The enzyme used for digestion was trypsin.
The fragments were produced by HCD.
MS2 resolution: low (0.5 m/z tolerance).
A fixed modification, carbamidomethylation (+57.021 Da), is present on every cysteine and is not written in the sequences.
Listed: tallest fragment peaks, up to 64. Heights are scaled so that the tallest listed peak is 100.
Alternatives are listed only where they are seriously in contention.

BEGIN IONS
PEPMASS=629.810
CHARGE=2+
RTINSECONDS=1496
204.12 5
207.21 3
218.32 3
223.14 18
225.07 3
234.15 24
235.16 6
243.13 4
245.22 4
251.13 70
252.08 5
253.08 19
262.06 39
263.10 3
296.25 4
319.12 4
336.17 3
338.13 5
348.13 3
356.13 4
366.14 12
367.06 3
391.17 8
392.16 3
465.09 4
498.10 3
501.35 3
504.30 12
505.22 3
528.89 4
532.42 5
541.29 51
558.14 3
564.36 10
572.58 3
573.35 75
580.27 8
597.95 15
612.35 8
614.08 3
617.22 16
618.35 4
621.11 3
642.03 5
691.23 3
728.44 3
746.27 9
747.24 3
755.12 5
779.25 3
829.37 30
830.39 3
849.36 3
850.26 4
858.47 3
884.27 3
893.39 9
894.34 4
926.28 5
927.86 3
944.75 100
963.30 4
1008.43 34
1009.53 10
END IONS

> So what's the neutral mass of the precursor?
Subtract 1.00728 from the m/z and multiply the result by 2: 1257.605 Da.

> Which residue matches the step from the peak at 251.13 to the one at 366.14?
Measured gap 115.01 versus residue mass 115.03: a match to aspartate (D).

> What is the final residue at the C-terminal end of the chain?
It is arginine (R).

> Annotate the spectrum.
262.06 y2 +SR, 391.17 y3 +E, 504.30 y4 +L, 617.22 y5 +L, 746.27 y6 +E, 893.39 y7 +M[Oxidation], 1008.43 y8 +D, 573.35 y9++ +H, 251.13 b2 +IH, 366.14 b3 +D, 728.44 y6-H2O, 564.36 y9-H2O++, 348.13 b3-H2O, 223.14 a2, 338.13 a3, 367.06 b3 isotope, 505.22 y4 isotope, 618.35 y5 isotope, 747.24 y6 isotope, 894.34 y7 isotope, 1009.53 y8 isotope

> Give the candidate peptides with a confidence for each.
IHDM[Oxidation]ELLESR
Posterior probability: 99%